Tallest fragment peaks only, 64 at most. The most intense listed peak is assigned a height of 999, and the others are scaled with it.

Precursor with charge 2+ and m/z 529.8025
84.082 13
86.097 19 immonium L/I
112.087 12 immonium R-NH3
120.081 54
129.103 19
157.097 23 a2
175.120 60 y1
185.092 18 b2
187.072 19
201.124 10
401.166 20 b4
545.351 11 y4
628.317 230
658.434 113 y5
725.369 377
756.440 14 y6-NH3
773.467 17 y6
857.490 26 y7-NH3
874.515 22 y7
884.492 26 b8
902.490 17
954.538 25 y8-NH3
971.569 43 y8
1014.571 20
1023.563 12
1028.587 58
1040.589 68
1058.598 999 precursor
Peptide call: SPTDITLRR 99%
Mods: none | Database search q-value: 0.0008 | Protein match: F-box/WD repeat-containing protein 1A (BTRC, Q9Y297) | Protein positions: 412-420

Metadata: Biological source: Homo sapiens. Recorded for this sample: extract: MHC class I immunoprecipitated peptides. Peptides analyzed as is, no protease digest. Spectra from orbitrap.